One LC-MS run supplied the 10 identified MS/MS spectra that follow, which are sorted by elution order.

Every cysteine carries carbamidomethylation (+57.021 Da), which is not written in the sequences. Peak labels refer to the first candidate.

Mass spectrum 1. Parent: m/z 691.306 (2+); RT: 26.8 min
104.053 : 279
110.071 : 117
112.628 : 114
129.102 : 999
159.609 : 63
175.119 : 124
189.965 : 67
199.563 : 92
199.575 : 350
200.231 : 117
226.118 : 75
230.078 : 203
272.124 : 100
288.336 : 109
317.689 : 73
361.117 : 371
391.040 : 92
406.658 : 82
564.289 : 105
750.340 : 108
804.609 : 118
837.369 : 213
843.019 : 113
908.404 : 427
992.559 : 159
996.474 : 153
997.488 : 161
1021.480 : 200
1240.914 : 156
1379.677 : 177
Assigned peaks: y1 at 175.119 | y8 at 750.340 | y9 at 837.369 | y10 at 908.404 | y11 at 1021.480 | b2 at 230.078 | b3 at 361.117 | M immonium at 104.053
Proposed peptide: NDMLASGSGDSTAR (confidence 0.90)

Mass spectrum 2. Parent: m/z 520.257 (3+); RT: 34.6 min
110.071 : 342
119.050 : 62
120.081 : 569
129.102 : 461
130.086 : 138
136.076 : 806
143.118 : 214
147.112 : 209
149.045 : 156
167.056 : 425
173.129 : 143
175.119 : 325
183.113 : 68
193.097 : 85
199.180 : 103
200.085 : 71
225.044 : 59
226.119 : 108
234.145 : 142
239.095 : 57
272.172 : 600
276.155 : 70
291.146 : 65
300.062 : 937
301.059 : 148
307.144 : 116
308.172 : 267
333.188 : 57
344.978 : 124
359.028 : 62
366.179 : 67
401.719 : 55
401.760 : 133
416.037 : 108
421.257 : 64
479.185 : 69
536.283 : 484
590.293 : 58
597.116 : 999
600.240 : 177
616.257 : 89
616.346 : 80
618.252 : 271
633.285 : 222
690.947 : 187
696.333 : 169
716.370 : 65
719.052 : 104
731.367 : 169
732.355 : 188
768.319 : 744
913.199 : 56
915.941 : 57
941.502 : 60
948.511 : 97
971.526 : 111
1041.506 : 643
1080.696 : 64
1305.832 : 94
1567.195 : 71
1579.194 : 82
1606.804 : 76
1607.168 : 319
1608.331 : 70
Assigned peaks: y1 at 175.119 | y3 at 333.188 | y6 at 616.346 | y7 at 731.367 | y9 at 941.502 | b5 at 618.252 | b5-H2O at 600.240 | H immonium at 110.071 | Y immonium at 136.076
Proposed peptide: HSETYPIDSPVTGR (confidence 0.90)

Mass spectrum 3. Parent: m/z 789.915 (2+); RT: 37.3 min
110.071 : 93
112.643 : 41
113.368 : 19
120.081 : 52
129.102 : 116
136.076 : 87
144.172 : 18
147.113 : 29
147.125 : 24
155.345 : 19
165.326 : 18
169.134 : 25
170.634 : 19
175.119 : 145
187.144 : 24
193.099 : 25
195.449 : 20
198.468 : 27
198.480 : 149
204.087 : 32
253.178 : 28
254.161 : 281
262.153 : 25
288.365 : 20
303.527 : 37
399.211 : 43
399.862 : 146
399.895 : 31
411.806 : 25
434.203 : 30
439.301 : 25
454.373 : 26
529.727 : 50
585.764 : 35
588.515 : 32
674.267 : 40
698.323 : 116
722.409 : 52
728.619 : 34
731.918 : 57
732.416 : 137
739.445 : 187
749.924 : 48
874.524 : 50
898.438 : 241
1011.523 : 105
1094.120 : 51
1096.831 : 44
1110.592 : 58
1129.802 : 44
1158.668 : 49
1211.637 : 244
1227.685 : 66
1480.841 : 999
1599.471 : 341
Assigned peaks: y1 at 175.119 | y2 at 262.153 | y3 at 399.211 | y6 at 698.323 | y8 at 898.438 | y9 at 1011.523 | y10 at 1110.592 | y11 at 1211.637 | H immonium at 110.071
Proposed peptide: NGPVTVITVPSDHSR (confidence 0.99)

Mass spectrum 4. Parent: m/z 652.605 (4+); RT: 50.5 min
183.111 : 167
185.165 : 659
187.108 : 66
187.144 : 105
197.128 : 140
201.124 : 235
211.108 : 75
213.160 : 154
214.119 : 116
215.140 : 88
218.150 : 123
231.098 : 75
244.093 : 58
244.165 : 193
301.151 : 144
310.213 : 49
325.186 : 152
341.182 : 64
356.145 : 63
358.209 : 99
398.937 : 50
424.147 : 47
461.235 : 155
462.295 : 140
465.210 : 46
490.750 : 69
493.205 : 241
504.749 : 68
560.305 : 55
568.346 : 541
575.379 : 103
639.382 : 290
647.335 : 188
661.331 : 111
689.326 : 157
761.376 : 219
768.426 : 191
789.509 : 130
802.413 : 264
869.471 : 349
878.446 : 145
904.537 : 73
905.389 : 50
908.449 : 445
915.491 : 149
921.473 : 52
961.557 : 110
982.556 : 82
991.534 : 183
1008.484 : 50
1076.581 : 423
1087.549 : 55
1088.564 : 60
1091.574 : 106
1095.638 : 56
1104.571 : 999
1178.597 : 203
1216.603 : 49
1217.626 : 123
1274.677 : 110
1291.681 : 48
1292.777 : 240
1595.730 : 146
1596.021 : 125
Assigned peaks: y2 at 218.150 | y4 at 461.235 | y5 at 560.305 | y6 at 647.335 | y7 at 761.376 | y8 at 908.449 | y10 at 1104.571 | y12 at 1274.677 | y22 2+ at 1091.574 | b2 at 213.160 | y2-NH3 at 201.124 | y10-NH3 at 1087.549 | a2 at 185.165 | internal-VGG at 214.119 | internal-NSV at 301.151 | internal-LPV at 310.213 | internal-GVSP at 341.182
Proposed peptide: LVGGVSPGKGGSSHLGLPVFNSVNEAK (confidence 0.90)
Likely co-fragmented peptide: VAPEEHPVLLTEAPLNPK (3+, m/z 652.03): y2 at 244.165 | y3 at 358.209 | y5 at 568.346 | y6 at 639.382 | y7 at 768.426 | y8 at 869.471 | y9 at 982.556 | y10 at 1095.638

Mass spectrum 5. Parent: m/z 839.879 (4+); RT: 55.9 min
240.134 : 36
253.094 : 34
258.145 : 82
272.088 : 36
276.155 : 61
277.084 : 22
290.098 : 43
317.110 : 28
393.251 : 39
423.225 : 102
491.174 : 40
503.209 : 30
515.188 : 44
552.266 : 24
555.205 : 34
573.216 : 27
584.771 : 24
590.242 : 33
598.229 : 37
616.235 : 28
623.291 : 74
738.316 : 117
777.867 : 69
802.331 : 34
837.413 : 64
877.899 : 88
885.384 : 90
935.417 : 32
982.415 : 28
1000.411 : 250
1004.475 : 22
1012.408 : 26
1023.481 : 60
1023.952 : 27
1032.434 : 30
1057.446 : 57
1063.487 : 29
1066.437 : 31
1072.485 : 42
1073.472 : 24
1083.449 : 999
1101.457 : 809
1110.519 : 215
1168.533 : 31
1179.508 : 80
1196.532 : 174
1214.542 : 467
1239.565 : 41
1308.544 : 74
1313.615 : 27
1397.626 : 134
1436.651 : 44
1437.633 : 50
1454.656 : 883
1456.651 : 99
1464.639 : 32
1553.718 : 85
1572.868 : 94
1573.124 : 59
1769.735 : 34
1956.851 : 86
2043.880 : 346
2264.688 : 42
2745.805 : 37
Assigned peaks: y2 at 276.155 | y3 at 423.225 | y4 at 552.266 | y6 at 837.413 | y7 at 1023.481 | y8 at 1110.519 | y9 at 1239.565 | y11 at 1397.626 | y12 at 1454.656 | y13 at 1553.718 | y15 2+ at 877.899 | y16 2+ at 935.417 | y17 at 1956.851 | y18 at 2043.880 | b6 at 623.291 | b7 at 738.316 | b8 at 885.384 | b9 at 1000.411 | b10 at 1101.457 | b11 at 1214.542 | b12 at 1313.615 | y2-H2O at 258.145 | y12-H2O at 1436.651 | y12-NH3 at 1437.633 | b10-H2O at 1083.449 | b11-H2O at 1196.532 | internal-HD at 253.094 | internal-SSD-H2O at 272.088 | internal-SSD at 290.098 | internal-DSN at 317.110 | internal-HDFD at 515.188
Proposed peptide: ANNSVHDFDTIVSSDSNVGGTESWREEFEK (confidence 0.99)

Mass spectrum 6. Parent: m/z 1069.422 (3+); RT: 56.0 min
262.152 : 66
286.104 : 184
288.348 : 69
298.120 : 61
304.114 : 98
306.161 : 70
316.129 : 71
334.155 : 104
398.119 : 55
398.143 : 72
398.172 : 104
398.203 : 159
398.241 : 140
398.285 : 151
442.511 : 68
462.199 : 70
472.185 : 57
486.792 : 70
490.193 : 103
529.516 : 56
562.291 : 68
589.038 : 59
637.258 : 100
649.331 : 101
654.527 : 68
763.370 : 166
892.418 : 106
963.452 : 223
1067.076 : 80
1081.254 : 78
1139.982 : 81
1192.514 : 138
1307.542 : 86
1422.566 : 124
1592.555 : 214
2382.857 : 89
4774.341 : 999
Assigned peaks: y2 at 262.152 | y5 at 562.291 | y6 at 649.331 | y7 at 763.370 | y8 at 892.418 | y9 at 963.452 | y11 at 1192.514 | y12 at 1307.542 | y13 at 1422.566 | b3 at 304.114 | b4 at 490.193 | b5 at 637.258 | y21-NH3 at 2382.857 | b3-H2O at 286.104 | b4-H2O at 472.185 | a4 at 462.199
Proposed peptide: SSEWFLGCDESFDSHDDNDAENSSNVSR (confidence 0.90)

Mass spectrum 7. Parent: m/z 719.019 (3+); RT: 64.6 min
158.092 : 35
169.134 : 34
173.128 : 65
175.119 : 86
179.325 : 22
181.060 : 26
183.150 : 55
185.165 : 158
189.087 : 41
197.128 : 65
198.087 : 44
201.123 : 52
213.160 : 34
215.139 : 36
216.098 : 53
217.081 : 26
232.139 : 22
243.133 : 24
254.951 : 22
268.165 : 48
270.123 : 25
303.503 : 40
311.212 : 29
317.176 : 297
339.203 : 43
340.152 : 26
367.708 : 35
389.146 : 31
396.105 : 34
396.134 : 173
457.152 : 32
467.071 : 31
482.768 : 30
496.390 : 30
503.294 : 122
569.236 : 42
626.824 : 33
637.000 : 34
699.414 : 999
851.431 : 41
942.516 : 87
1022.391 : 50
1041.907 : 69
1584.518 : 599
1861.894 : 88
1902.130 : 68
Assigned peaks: y1 at 175.119 | y2 at 232.139 | y5 at 503.294 | y7 at 699.414 | y9 at 942.516 | b3 at 389.146 | y1-NH3 at 158.092 | b5-H2O at 569.236 | internal-PVA at 268.165 | internal-PIQ at 339.203
Proposed peptide: WDSPTPIQCQGWPVALSGR (confidence 0.90)

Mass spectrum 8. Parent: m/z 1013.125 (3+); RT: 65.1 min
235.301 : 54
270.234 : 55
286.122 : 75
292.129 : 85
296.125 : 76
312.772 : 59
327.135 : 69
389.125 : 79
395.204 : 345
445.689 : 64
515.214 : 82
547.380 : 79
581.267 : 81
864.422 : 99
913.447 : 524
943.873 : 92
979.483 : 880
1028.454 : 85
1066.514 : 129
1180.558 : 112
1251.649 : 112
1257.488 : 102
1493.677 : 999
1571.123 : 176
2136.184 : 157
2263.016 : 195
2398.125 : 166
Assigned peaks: y3 at 395.204 | y5 at 581.267 | y9 at 979.483 | y10 at 1066.514 | y11 at 1180.558 | y14 at 1493.677 | b8 at 864.422 | b3-H2O at 286.122 | internal-YQ at 292.129
Proposed peptide: MTALNGYIEMEYQPSENSPTSIADGYR (confidence 0.90)

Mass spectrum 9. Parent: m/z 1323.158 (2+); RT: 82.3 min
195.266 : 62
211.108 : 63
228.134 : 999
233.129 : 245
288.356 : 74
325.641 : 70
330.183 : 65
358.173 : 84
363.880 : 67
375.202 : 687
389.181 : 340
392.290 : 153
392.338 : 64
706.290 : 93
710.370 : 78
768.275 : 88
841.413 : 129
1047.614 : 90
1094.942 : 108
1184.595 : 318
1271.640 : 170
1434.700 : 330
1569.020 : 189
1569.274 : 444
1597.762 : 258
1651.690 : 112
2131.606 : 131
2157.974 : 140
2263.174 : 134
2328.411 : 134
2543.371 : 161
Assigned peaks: y6 at 710.370 | y7 at 841.413 | y10 at 1184.595 | y11 at 1271.640 | y12 at 1434.700 | y13 at 1597.762 | b2 at 228.134 | b3 at 375.202 | b2-NH3 at 211.108 | b3-NH3 at 358.173 | internal-PYQ at 389.181
Proposed peptide: INFLPYQTAYYSPVFMTTDFVK (confidence 0.90)

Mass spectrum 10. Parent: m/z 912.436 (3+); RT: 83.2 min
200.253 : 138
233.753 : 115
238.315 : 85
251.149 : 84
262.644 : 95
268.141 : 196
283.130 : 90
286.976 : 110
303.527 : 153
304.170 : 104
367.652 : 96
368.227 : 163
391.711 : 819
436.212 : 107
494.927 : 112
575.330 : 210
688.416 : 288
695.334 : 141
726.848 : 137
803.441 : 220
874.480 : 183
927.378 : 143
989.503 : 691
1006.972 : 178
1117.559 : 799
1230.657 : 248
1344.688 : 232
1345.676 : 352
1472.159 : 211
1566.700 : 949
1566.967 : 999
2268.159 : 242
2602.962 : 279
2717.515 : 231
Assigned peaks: y3 at 368.227 | b2 at 268.141 | b5 at 575.330 | b6 at 688.416 | b7 at 803.441 | b8 at 874.480 | b9 at 989.503 | b10 at 1117.559 | b11 at 1230.657 | b12 at 1344.688
Proposed peptide: [Gln->pyro-Glu]-QRPPLLDADQLNFSNFDYYSHLV (confidence 0.90)

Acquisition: In terms of species, the sample is from Schistosoma mansoni. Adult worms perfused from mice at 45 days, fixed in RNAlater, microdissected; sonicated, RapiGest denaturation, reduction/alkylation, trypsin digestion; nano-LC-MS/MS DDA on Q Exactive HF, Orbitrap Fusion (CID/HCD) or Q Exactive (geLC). Recorded for this sample: material: esophageal fragment; time: adult, 45 days after mouse infection. Enzyme used for proteolysis: trypsin.